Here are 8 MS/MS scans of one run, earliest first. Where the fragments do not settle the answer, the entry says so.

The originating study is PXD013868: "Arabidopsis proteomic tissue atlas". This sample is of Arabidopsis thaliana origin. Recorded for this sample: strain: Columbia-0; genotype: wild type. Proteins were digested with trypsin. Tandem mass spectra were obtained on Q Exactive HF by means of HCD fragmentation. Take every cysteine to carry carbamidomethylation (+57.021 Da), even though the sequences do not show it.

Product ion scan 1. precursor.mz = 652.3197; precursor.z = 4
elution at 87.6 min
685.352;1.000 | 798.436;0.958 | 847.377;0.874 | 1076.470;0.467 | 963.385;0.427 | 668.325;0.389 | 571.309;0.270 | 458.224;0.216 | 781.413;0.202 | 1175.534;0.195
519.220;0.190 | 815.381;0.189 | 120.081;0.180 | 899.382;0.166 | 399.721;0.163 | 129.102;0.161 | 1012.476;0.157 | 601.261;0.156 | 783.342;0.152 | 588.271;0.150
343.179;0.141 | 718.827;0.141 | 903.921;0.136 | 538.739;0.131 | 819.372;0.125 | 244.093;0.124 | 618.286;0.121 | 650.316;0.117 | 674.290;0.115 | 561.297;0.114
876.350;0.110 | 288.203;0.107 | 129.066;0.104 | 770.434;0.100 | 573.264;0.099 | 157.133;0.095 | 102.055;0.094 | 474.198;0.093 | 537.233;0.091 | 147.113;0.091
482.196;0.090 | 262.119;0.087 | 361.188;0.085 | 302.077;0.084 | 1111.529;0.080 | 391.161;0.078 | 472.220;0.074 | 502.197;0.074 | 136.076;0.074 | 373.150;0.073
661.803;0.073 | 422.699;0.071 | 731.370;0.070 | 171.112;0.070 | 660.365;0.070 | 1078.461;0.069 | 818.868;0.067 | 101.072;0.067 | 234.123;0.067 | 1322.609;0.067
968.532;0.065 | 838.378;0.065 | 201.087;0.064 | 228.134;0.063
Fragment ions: 147.113 -> y1 +K | 537.233 -> y4 +DQM[Oxidation] | 674.290 -> y5 +H | 876.350 -> y7 +SD | 963.385 -> y8 +S | 482.196 -> y8^2 | 1076.470 -> y9 +I | 538.739 -> y9^2 | 1175.534 -> y10 +V | 588.271 -> y10^2 | 1322.609 -> y11 +F | 661.803 -> y11^2 | 718.827 -> y12^2 +N | 783.342 -> y13^2 +E | 818.868 -> y14^2 +A | 847.377 -> y15^2 +G | 903.921 -> y16^2 +L | 458.224 -> b4 | 571.309 -> b5 +L | 685.352 -> b6 +N | 343.179 -> b6^2 | 798.436 -> b7 +L | 399.721 -> b7^2 | 968.532 -> b9 +LG | 129.102 -> y1-H2O | 519.220 -> y4-H2O | 899.382 -> y8-CH4SO | 1012.476 -> y9-CH4SO | 815.381 -> y15-CH4SO^2 | 838.378 -> y15-H2O^2 | 668.325 -> b6-NH3 | 781.413 -> b7-NH3 | 129.066 -> internal GA | 171.112 -> internal LG | 201.087 -> internal EA | 228.134 -> internal LN | 234.123 -> internal NF-CO | 244.093 -> internal EN | 262.119 -> internal NF | 361.188 -> internal NFV | 373.150 -> internal ENF-H2O | 391.161 -> internal ENF | 101.072 -> Q immonium | 102.055 -> E immonium | 120.081 -> F immonium | 819.372 -> y14^2 M+1
Rank 1: KEEALNLLGAENFVISSDHDQM[Oxidation]K with an M+2 precursor
Est. probability: 99%

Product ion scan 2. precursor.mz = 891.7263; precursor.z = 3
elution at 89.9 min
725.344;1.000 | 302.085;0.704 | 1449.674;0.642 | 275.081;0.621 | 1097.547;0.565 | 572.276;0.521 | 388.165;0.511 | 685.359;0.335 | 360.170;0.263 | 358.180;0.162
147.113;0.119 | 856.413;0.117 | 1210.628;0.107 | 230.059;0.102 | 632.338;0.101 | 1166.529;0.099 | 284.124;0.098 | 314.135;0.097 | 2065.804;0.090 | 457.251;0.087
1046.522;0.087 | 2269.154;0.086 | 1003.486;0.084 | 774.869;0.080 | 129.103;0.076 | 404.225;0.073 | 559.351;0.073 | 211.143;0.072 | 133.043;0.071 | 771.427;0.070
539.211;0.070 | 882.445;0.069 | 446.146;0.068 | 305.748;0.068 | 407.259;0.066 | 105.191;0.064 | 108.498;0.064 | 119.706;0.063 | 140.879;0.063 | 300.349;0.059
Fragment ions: 404.225 -> y4 | 632.338 -> y6 +LD | 856.413 -> y8 +SH | 1003.486 -> y9 +F | 1449.674 -> y13 | 725.344 -> y13^2 | 774.869 -> y14^2 +V | 275.081 -> b2 +CN | 388.165 -> b3 +I | 133.043 -> a1 | 360.170 -> a3 | 284.124 -> internal PGE
Rank 1: CNICSM[Oxidation]LNDVPGEYFSHLDATGR with an M+1 precursor
Est. probability: 90%

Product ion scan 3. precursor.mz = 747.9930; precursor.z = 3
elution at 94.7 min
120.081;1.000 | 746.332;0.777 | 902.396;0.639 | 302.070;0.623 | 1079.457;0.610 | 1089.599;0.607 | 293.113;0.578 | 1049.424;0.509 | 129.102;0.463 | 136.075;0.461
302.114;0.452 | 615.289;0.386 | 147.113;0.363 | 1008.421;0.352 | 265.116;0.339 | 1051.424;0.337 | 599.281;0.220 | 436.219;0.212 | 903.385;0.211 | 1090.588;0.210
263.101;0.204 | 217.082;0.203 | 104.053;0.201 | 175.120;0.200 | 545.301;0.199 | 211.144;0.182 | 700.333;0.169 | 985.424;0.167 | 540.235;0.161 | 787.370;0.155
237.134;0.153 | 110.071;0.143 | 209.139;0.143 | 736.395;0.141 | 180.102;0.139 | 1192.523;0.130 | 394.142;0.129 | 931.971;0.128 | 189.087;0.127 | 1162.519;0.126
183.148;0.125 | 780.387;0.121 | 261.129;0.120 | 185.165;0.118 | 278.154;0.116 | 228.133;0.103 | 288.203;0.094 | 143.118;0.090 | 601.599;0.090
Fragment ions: 147.113 -> y1 +K | 278.154 -> y2 +M | 436.219 -> y4 +SA | 599.281 -> y5 +Y | 700.333 -> y6 +T | 787.370 -> y7 +S | 902.396 -> y8 +D | 1049.424 -> y9 +M[Oxidation] | 1162.519 -> y10 +L | 237.134 -> b2 +HV | 615.289 -> b5 +YTN | 746.332 -> b6 +M | 1008.421 -> b8 +FD | 1079.457 -> b9 +A | 540.235 -> b9^2 | 1192.523 -> b10 +L | 903.385 -> b15^2 | 129.102 -> y1-H2O | 261.129 -> y2-NH3 | 985.424 -> y9-CH4SO | 209.139 -> a2 | 189.087 -> internal ST | 263.101 -> internal FD | 265.116 -> internal YT | 394.142 -> internal MFD | 104.053 -> M immonium | 110.071 -> H immonium | 120.081 -> F immonium | 136.075 -> Y immonium
Rank 1: HVYTNMFDALM[Oxidation]DSTYSAMK with an M+1 precursor
Est. probability: 99%

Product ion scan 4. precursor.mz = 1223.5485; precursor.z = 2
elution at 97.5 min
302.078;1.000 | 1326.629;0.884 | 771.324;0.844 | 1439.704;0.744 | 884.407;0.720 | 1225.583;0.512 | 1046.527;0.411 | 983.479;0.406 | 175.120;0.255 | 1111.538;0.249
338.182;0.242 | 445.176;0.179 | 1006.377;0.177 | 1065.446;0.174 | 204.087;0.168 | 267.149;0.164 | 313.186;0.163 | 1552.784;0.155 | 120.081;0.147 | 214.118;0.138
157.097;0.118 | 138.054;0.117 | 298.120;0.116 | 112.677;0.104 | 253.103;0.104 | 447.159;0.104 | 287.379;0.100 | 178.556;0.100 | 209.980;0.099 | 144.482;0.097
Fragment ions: 175.120 -> y1 +R | 338.182 -> y2 +Y | 771.324 -> y5 +CCI | 884.407 -> y6 +I | 983.479 -> y7 +V | 1111.538 -> y8 +Q | 1225.583 -> y9 +N | 1326.629 -> y10 +T | 1439.704 -> y11 +L | 1552.784 -> y12 +I | 445.176 -> b4 | 1006.377 -> b9 | 298.120 -> b3-H2O | 157.097 -> a2
Rank 1: SPMEGM[Oxidation]EDILTNQVICCIYR with an M+1 precursor
Est. probability: 95%

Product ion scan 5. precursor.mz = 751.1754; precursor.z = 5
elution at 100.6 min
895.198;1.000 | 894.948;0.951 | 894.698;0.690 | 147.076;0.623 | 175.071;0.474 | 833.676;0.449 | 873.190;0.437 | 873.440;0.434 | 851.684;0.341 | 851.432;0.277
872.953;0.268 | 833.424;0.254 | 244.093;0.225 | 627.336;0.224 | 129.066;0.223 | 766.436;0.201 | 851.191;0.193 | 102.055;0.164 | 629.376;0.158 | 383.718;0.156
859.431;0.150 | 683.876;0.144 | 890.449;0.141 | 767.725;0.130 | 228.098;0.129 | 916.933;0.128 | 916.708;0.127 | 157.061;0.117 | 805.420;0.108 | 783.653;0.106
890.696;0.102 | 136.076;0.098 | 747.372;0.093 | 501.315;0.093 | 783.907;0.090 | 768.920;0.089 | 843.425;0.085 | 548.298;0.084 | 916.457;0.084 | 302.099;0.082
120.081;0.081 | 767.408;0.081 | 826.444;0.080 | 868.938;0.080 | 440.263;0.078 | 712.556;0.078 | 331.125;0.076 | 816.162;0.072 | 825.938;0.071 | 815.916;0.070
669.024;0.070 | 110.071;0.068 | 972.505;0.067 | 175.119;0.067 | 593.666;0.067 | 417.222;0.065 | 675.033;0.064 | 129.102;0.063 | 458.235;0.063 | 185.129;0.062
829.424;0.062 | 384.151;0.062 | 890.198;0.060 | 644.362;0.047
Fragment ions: 175.119 -> y1 +R | 501.315 -> y4 +VLN | 629.376 -> y5 +Q | 766.436 -> y6 +H | 383.718 -> y6^2 | 440.263 -> y7^2 +L | 548.298 -> y9^2 +SE | 627.336 -> y11^2 +SA | 683.876 -> y12^2 +I | 768.920 -> y14^2 +GL | 825.938 -> y15^2 +N | 593.666 -> y16^3 +K | 843.425 -> y22^3 | 175.071 -> b2 +SS | 157.061 -> b2-H2O | 244.093 -> b3-H2O | 331.125 -> b4-H2O | 147.076 -> a2 | 747.372 -> precursor-NH3^5 | 102.055 -> E immonium | 110.071 -> H immonium | 120.081 -> F immonium | 136.076 -> Y immonium | 826.444 -> y15^2 M+1
Rank 1: SSSSAAEIRDAFDLYDQDKNGLISASELHQVLNR with an M+2 precursor
Est. probability: 55%
Next best: SSSSAAEIRDAFDLYDQDKN[Deamidated]GLISASELHQVLNR with an M+1 precursor [35%]

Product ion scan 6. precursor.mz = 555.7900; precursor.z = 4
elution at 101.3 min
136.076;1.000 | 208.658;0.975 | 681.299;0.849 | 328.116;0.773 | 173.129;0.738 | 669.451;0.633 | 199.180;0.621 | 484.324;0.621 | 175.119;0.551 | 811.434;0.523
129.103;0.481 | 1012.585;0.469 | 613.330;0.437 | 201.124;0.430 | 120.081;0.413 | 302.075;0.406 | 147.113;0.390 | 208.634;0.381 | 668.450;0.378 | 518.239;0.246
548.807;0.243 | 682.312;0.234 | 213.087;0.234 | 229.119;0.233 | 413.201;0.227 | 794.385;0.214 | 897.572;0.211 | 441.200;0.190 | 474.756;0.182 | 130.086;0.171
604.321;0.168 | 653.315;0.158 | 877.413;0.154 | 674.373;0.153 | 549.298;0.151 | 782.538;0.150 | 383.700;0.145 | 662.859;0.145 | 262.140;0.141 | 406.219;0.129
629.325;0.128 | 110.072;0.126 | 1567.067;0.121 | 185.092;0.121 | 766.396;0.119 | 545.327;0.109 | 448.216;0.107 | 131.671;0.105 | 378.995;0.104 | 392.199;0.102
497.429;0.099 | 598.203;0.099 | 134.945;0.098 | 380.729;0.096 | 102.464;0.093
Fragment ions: 147.113 -> y1 +K | 262.140 -> y2 +D | 545.327 -> y5 +LGL | 674.373 -> y6 +E | 811.434 -> y7 +H | 406.219 -> y7^2 | 548.807 -> y10^2 +ATI | 613.330 -> y11^2 +E | 662.859 -> y12^2 +V | 518.239 -> b4 | 681.299 -> b5 +Y | 794.385 -> b6 +L | 448.216 -> b7^2 +T | 129.103 -> y1-H2O | 130.086 -> y1-NH3 | 604.321 -> y11-H2O^2 | 877.413 -> b7-H2O | 766.396 -> a6 | 110.072 -> H immonium | 136.076 -> Y immonium
Rank 1: MRETYLTVEATIHELGLDK with an M+1 precursor
Est. probability: 99%

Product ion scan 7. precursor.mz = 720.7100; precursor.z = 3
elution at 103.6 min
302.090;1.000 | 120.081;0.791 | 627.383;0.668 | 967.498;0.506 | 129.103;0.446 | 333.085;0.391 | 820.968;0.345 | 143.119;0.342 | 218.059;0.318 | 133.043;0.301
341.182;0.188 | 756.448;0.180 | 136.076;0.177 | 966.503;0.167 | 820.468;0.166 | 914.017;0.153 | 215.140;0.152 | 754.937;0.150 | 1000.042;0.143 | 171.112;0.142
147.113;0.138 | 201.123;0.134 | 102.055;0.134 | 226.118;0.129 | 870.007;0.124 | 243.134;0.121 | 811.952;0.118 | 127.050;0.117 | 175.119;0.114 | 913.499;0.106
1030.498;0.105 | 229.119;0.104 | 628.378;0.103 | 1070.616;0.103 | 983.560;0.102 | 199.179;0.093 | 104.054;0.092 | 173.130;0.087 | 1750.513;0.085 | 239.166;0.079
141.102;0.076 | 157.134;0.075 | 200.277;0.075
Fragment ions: 175.119 -> y1 +R | 627.383 -> y5 | 1070.616 -> y9 | 820.468 -> y14^2 | 870.007 -> y15^2 +V | 218.059 -> b2 +CG | 333.085 -> b3 +D | 811.952 -> y14-NH3^2 | 133.043 -> a1 | 102.055 -> E immonium | 820.968 -> y14^2 M+1
Rank 1: CGDSVELLDVSDKLPELIR with an M+2 precursor
Est. probability: 90%

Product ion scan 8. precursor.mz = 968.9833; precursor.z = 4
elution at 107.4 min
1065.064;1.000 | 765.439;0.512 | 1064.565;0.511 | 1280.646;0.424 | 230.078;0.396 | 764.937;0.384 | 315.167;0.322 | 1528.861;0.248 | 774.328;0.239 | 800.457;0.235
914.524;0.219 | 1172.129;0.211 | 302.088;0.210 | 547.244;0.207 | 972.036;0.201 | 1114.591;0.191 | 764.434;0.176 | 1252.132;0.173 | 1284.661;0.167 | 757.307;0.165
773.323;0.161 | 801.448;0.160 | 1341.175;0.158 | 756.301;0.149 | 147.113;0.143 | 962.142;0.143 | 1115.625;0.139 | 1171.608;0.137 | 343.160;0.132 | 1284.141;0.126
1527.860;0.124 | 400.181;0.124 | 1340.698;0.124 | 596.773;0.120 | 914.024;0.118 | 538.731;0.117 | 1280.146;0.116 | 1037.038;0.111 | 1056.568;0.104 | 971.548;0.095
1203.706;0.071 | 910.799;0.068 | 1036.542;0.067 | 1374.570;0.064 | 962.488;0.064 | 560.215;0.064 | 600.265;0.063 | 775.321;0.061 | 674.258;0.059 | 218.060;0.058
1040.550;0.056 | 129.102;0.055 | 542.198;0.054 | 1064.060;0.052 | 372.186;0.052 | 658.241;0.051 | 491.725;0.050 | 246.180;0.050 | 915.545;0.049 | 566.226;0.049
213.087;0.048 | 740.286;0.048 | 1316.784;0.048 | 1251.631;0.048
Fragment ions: 147.113 -> y1 +K | 1040.550 -> y8 | 1284.141 -> y22^2 | 1340.698 -> y23^2 +L | 547.244 -> b9^2 | 596.773 -> b10^2 +V | 129.102 -> y1-H2O | 538.731 -> b9-NH3^2
Rank 1: SNNHQQQQQVLDGSDIVELVENEKVFDKFVEQK with an M+1 precursor
Est. probability: 40%